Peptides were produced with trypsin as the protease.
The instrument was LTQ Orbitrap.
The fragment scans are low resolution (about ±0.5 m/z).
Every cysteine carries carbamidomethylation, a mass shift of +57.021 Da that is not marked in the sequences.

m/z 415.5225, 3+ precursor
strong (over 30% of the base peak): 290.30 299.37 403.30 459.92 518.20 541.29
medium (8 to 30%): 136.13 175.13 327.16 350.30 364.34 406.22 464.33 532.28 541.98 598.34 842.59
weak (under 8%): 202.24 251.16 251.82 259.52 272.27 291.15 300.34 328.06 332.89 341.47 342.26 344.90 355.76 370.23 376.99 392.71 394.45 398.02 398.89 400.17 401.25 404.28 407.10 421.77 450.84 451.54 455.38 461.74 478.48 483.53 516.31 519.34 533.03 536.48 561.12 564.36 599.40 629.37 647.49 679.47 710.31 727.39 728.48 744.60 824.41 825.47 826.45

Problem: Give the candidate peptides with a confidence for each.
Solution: YYRDEDIDR
Reliability: very high

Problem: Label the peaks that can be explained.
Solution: 136.13: imm(Y), 175.13: y1, 290.30: y2, 299.37: a2 or b4^2, 327.16: b2, 364.34: b5^2, 403.30: y3, 404.28: y3 isotope, 421.77: b6^2, 455.38: a3, 459.92: y7^2, 518.20: y4, 519.34: y4 isotope, 532.28: y8-H2O^2, 541.29: y8^2, 598.34: b4, 599.40: b4 isotope, 647.49: y5, 727.39: b5, 842.59: b6

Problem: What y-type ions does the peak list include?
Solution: y1, y2, y3, y4, y5, y7 and y8.

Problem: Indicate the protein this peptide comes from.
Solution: Rhomboid-type serine protease 2 (RBD2, Q12270), residues 226 to 234.

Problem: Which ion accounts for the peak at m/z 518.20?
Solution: The annotation at m/z 518.20 is y4, which stands for the last 4 residues (DIDR), charge 1+.